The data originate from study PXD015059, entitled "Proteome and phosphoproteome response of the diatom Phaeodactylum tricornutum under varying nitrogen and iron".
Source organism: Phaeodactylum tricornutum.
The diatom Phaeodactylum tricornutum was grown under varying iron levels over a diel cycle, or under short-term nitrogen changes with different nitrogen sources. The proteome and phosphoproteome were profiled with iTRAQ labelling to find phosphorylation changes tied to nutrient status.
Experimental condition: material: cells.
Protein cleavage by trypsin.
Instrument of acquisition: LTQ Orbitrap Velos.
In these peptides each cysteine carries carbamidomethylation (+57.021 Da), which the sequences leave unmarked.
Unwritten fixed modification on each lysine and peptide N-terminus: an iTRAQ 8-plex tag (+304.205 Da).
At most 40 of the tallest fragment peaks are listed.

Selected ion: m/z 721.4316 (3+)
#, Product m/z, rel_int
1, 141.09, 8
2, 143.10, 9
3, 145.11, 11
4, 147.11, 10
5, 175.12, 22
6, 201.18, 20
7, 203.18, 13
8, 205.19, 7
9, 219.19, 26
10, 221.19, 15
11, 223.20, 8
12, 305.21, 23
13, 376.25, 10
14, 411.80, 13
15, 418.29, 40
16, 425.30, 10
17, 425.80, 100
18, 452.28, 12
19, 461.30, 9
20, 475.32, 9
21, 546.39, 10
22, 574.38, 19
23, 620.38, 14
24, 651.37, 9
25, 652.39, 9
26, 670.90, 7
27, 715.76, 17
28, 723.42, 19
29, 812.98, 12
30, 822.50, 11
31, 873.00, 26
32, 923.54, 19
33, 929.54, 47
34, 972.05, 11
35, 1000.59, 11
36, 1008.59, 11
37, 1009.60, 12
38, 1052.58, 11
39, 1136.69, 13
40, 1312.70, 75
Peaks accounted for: [(175.12, "y1"), (418.29, "b1"), (425.80, "b2++"), (620.38, "b5++"), (652.39, "y5"), (670.90, "b6++"), (715.76, "precursor-NH3+++"), (723.42, "y6"), (812.98, "b9++"), (822.50, "y7"), (873.00, "y12++"), (923.54, "y8"), (1052.58, "y9"), (1312.70, "y11")]
ID: LKPYETVANLIHR 0.99
Mods: only the fixed ones
Calculated mass: 2161.2833 Da
Intensity explained: 52%
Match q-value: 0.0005
Species: Phaeodactylum tricornutum
Precursor neutral mass: 2161.273 Da
Residues whose order the peaks leave open: P3-Y4, L10-H12